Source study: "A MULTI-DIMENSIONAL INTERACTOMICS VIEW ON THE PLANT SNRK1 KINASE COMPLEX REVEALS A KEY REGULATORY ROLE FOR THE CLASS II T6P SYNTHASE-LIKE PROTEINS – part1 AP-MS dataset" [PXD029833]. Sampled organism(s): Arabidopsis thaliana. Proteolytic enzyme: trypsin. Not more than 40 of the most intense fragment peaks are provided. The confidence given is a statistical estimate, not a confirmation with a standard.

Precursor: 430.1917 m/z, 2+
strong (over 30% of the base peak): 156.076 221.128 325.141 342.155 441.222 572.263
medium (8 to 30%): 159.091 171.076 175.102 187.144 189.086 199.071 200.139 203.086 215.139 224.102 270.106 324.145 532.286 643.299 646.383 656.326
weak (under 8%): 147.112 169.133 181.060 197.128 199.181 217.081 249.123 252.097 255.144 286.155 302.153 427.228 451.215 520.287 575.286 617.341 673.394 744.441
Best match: ESAMVWH (0.99)
Modified residues: none
Chemical formula: C38H54N10O11S
Calculated monoisotopic mass: 858.3694 Da
Error: -0.7 ppm
Matched intensity: 54%
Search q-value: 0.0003
Neutral mass: 858.369 Da
Peptide ends: one end was not made by the enzyme
Stretches of unproven order: E1-S2
What each peak is:
156.076	y1
159.091	imm W
189.086	a2
199.071	b2-H2O
203.086	AM internal
217.081	b2
270.106	b3-H2O
286.155	VW internal
302.153	AMV internal
324.145	y2-H2O
342.155	y2
441.222	y3
572.263	y4
643.299	y5